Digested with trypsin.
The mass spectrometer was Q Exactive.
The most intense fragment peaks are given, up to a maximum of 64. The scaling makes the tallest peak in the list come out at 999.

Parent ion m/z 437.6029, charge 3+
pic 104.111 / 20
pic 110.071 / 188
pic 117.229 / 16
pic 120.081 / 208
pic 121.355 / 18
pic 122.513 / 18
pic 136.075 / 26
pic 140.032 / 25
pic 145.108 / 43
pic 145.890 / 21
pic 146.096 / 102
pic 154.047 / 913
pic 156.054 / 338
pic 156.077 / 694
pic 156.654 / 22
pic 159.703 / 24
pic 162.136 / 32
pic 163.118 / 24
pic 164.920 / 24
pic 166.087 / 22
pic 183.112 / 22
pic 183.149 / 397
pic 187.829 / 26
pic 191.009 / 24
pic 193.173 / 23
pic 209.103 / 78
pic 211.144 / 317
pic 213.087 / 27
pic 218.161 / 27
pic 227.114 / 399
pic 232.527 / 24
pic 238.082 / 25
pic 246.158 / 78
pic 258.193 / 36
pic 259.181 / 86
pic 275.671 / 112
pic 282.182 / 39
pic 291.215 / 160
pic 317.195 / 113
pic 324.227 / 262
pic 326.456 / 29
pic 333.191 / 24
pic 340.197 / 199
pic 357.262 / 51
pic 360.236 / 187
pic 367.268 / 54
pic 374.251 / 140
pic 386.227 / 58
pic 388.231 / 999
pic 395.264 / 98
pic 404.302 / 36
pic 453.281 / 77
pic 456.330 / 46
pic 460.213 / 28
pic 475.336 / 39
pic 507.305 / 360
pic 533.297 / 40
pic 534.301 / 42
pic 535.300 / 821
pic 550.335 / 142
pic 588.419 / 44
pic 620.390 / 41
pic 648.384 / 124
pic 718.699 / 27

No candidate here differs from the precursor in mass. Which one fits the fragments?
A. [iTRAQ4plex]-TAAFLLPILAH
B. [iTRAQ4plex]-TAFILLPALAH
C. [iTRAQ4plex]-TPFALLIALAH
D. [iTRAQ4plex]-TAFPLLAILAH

Candidate A. b and y ion matches: 11 for A, 5 for B, 4 for C and 6 for D.

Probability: 0.99
Peak identities:
* 156.077 = y1+
* 227.114 = y2+
* 340.197 = y3+
* 453.281 = y4+
* 550.335 = y5+
* 275.671 = y5++
* 246.158 = b1+
* 317.195 = b2+
* 388.231 = b3+
* 535.300 = b4+
* 648.384 = b5+
* 209.103 = y2-H2O+
* 218.161 = a1+
* 360.236 = a3+
* 507.305 = a4+
* 620.390 = a5+
* 183.149 = internal LP-CO
* 211.144 = internal LP
* 324.227 = internal LLP
* 395.264 = internal PILA
* 110.071 = H immonium
* 120.081 = F immonium
* 145.108 = whole tag